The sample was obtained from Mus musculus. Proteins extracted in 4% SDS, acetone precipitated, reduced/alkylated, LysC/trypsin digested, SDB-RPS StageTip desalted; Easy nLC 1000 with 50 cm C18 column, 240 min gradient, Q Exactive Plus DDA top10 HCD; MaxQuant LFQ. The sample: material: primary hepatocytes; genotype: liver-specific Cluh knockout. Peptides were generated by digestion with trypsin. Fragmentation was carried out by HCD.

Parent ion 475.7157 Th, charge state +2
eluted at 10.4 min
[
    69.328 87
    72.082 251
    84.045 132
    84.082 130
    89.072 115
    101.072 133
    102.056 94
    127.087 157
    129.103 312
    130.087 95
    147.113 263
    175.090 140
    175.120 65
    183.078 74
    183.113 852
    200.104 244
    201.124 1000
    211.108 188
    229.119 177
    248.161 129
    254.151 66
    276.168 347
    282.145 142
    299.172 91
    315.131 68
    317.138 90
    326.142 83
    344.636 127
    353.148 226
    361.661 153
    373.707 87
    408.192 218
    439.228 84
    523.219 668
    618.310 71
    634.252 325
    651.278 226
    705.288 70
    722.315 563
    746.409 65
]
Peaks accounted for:
147.113 y1 +K
248.161 y2 +T
408.192 y3 +C(+57.02)
523.219 y4 +D
651.278 y5 +Q
326.142 y5^2+
722.315 y6 +A
361.661 y6^2+
229.119 b2 +EV
129.103 y1-H2O
130.087 y1-NH3
634.252 y5-NH3
317.138 y5-H2O^2+
705.288 y6-NH3
353.148 y6-NH3^2+
211.108 b2-H2O
282.145 b3-H2O
102.056 a1
201.124 a2
200.104 int(AQ)
299.172 int(VAQ)
315.131 int(AQD)
72.082 immonium V
84.045 immonium E-H2O
84.082 immonium K-NH3
101.072 immonium Q
Candidates, best first:
  EVAQDC(+57.02)TK, 0.99
Modified residues: carbamidomethylation on C6
Theoretical neutral mass: 949.4175 Da
Precursor error: -0.7 ppm
Intensity explained: 72%
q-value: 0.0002
Measured neutral mass: 949.417 Da
Order not shown by the fragments: E1-V2